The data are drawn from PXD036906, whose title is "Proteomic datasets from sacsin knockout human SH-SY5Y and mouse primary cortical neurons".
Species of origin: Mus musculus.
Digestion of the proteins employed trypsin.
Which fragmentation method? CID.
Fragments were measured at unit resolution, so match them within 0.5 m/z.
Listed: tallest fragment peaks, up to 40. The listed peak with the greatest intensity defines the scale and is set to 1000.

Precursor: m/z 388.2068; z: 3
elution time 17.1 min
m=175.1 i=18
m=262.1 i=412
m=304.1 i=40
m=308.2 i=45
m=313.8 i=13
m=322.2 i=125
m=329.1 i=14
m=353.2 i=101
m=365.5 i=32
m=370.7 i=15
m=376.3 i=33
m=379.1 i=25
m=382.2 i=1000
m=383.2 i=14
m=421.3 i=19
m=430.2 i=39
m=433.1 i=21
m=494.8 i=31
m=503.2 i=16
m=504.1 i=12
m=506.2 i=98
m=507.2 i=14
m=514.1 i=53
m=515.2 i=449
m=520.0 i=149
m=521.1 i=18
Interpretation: [+229.1629]-IYHSEER [0.99]
PTMs: a TMT 6/10/11-plex tag on the N-terminus; Chemical formula: C48[13C]4H80N13[15N]O16; Theoretical neutral mass: 1161.5981 Da; Mass error: +0.4 ppm; Intensity explained: 56%; From protein: Secretogranin-1 (Chgb, P16014); Observed mass: 1161.599 Da
What each peak is: y2 at 304.1, y3 at 433.1, y4 at 520.0, b2 at 506.2, b3^2 at 322.2, b4^2 at 365.5, b5^2 at 430.2, b6^2 at 494.8, precursor-18^3 at 382.2, b2 13C at 507.2, y4 13C at 521.1